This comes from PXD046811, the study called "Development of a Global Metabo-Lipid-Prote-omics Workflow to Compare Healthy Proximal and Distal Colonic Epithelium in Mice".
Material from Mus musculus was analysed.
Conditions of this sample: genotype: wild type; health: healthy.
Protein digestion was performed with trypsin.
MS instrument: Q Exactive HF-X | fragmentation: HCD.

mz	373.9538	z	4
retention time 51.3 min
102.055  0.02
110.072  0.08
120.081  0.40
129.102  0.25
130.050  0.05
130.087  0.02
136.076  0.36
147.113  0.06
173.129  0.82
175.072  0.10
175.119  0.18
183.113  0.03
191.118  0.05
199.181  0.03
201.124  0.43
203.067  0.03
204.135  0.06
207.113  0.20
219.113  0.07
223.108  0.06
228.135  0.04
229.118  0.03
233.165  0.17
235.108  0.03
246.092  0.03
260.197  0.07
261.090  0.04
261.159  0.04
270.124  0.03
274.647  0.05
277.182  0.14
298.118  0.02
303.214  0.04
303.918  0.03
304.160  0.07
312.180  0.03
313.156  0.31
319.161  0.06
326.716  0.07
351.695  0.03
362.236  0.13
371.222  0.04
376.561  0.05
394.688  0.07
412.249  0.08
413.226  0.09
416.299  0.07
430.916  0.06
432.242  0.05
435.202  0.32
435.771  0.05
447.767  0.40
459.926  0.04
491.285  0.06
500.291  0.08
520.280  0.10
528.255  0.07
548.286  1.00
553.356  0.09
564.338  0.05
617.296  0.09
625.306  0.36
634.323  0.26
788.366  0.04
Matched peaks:
175.119 y_1
303.214 y_2
416.299 y_3
553.356 y_4
277.182 y_4++
326.716 y_5++
362.236 y_6++
435.771 y_7++
500.291 y_8++
564.338 y_9++
376.561 y_9+++
430.916 y_10+++
459.926 y_11+++
203.067 b_2
491.285 y_8-H2O++
175.072 a_2
102.055 immonium E
110.072 immonium H
120.081 immonium F
136.076 immonium Y
Match: DSYKEFAVHLKR
Match probability: 99%
Molecular formula: C68H105N19O19
Calculated monoisotopic mass: 1491.7834 Da
Precursor mass error: +1.8 ppm
Share of listed intensity explained: 25%
Bond coverage: 11 of 11
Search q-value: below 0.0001
Source protein: Mucin-2 (Muc2, Q80Z19)
Protein positions: 66-77
Neutral mass: 1491.786 Da
Likely also present: LFAYPDTHR (3+), giving b_2 261.159, y_2 312.180, y_3 413.226, y_4 528.255, y_5 625.306, y_6 788.366